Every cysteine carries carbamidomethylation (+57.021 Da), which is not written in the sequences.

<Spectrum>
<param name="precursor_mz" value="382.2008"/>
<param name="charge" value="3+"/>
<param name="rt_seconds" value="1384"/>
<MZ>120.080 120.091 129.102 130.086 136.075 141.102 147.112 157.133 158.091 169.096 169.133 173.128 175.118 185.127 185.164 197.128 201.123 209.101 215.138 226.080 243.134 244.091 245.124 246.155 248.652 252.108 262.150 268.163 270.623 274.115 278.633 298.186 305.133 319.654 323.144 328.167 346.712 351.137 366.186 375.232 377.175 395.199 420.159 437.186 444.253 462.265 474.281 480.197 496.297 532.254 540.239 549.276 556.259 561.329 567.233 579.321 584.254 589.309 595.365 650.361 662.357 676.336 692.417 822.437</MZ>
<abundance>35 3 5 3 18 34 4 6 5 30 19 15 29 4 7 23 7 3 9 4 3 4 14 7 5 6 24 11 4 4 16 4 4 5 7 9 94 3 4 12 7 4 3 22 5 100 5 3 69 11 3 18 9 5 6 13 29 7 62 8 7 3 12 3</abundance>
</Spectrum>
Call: NAHNFVSLSR
Probability correct: 0.99
Other candidates: -
Monoisotopic mass: 1143.5785 Da | Precursor mass error: +1.8 ppm | From protein: WD_REPEATS_REGION domain-containing protein (dyci-1, O45087) | Location: 398-407 | Taxon: Caenorhabditis elegans | Measured neutral mass: 1143.581 Da
Matched peaks: 175.118 (y1), 262.150 (y2), 375.232 (y3), 462.265 (y4), 561.329 (y5), 822.437 (y7), 323.144 (b3), 437.186 (b4), 584.254 (b5), 245.124 (y2-NH3), 444.253 (y4-H2O), 305.133 (b3-H2O), 420.159 (b4-NH3), 567.233 (b5-NH3), 158.091 (a2), 556.259 (a5), 120.080 (imm. F)

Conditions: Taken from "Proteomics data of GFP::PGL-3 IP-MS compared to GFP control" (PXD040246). Sample from Caenorhabditis elegans. Experimental condition: material: embryos; treatment: heat stress (26 °C); extract: GFP-Trap immunoprecipitation. The peptides come from proteins digested with trypsin. Which instrument and fragmentation? Orbitrap Exploris 480 and HCD.